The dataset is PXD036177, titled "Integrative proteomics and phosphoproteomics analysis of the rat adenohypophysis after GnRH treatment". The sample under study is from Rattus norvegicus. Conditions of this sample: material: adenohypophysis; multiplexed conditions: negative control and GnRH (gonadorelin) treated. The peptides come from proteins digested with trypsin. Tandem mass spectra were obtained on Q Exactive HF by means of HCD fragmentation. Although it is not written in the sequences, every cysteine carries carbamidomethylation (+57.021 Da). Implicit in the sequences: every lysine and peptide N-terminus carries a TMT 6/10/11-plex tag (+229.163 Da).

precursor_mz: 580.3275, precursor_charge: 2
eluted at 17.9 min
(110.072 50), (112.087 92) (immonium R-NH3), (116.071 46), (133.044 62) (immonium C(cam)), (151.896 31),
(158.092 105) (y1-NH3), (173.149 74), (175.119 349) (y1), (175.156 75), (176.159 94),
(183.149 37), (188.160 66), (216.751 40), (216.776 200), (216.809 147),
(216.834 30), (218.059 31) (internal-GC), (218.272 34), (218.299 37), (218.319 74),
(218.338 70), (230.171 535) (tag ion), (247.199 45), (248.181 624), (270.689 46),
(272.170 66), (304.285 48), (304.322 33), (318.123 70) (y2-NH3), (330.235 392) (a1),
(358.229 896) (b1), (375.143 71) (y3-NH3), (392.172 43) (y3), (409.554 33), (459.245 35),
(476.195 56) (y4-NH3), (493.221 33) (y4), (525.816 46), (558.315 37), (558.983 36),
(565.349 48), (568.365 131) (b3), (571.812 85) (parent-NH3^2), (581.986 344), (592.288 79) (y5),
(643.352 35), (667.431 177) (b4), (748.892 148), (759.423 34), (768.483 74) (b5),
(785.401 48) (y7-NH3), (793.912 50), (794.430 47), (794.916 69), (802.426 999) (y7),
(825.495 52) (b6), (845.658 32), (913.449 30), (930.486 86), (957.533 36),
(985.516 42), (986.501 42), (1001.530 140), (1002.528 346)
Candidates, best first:
- QPIVTGCR, 99%
Mods: only the fixed ones; Molecular formula: C46[13C]4H87N14[15N]O14S; Calculated mass: 1158.6382 Da; Matched intensity: 54%; Cleavages seen: 6 of 7; Protein: Transporter (Slc6a14, A0A8I6A5L0); Neutral mass: 1158.640 Da; Stretches of unproven order: P2-I3